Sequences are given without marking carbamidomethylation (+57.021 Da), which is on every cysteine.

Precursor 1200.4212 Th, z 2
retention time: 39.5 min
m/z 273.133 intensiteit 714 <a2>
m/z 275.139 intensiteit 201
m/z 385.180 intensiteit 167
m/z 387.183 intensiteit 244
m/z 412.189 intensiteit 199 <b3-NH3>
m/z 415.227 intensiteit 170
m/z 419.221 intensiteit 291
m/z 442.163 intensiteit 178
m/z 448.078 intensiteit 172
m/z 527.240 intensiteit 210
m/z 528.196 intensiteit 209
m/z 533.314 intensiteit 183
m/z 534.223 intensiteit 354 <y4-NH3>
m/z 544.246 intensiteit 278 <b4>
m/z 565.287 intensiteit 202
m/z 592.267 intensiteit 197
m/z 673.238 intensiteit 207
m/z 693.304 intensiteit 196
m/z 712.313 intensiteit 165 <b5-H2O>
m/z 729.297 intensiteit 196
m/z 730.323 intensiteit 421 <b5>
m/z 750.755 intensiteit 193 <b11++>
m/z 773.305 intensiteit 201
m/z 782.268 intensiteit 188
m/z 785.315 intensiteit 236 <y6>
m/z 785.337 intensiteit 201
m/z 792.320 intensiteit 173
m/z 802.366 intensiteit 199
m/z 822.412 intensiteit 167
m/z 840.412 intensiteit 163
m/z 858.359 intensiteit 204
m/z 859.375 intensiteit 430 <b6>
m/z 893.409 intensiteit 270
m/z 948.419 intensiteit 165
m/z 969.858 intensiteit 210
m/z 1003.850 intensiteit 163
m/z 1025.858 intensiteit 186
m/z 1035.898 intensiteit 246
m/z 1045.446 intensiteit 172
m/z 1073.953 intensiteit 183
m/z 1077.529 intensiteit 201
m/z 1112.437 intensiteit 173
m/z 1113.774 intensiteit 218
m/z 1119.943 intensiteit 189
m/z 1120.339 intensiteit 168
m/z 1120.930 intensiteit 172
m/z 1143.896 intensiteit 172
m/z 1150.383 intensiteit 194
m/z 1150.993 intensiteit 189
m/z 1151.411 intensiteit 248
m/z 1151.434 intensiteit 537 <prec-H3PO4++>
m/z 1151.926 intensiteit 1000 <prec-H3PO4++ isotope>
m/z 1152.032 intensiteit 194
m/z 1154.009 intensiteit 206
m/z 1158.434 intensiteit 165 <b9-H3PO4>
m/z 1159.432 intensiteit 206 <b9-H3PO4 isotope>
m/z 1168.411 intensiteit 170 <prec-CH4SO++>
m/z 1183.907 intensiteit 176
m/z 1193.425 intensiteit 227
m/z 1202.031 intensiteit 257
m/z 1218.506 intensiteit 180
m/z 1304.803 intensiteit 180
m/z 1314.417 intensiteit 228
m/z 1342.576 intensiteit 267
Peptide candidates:
1. NWKDWEDDS(+79.97)DEDM(+15.99)SNFDR - 45%
2. something else - 55%
Precursor neutral mass: 2398.828 Da

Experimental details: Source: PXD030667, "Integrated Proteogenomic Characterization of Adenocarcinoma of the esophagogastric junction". The specimen is from Homo sapiens. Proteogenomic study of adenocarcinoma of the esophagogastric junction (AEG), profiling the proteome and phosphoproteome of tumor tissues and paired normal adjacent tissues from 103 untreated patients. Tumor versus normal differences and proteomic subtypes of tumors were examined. Tissue ground in liquid nitrogen, Triton X-100 lysis, TCA precipitation, trypsin digestion; IMAC phosphopeptide enrichment for phosphoproteome; nanoElute nanoLC on 25 cm C18 column, timsTOF Pro in PASEF mode. The digesting enzyme was trypsin.